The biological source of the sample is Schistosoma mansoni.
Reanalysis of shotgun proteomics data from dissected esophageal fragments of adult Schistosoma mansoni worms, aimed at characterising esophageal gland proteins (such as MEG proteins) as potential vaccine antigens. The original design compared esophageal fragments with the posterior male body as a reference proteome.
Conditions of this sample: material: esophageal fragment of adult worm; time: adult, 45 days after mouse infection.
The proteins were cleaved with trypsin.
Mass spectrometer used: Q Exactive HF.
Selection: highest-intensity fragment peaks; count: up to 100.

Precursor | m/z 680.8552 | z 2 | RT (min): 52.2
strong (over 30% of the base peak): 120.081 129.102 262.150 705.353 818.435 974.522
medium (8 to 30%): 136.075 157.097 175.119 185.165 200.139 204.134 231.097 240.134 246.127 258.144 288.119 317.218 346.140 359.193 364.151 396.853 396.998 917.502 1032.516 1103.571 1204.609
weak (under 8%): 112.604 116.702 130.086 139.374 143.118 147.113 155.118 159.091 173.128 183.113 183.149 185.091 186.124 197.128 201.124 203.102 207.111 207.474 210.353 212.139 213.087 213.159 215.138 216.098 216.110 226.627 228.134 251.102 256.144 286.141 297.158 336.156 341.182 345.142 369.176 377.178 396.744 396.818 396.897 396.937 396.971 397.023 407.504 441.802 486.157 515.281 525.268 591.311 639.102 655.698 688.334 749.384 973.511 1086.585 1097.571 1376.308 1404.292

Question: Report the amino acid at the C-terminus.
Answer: Arginine (R)

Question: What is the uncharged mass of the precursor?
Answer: In daltons, 1359.696, from (m/z − 1.00728) × 2.

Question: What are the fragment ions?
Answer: 175.119 y1 +R, 262.150 y2 +S, 377.178 y3 +D, 591.311 y5 +TL, 705.353 y6 +N, 818.435 y7 +L, 917.502 y8 +V, 974.522 y9 +G, 1103.571 y10 +E, 1204.609 y11 +T, 157.097 b2 +GV, 258.144 b3 +T, 240.134 b3-H2O, 369.176 b4-H2O, 525.268 b6-H2O, 129.102 a2, 173.128 VT-CO internal, 183.113 VT-H2O internal, 185.165 VL-CO internal, 197.128 TL-H2O internal, 200.139 LN-CO internal, 201.124 VT internal, 203.102 TE-CO internal, 213.087 TE-H2O internal, 213.159 VL internal, 215.138 TL internal, 216.098 NT internal, 228.134 LN internal, 231.097 TE internal, 286.141 EGV internal, 288.119 TEG internal

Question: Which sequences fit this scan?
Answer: GVTEGVLNTLDSR
Probability correct: 99%
Other candidates: none in contention

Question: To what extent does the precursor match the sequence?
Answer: The theoretical m/z is 680.8570, which gives an error of -2.6 ppm.

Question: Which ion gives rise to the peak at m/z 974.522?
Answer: The peak at m/z 974.522 comes from y9, that is, the last 9 residues (GVLNTLDSR), charge 1+.

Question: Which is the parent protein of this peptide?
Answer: Aldehyde dehydrogenase (A0A3Q0KTF3), residues 15 to 27.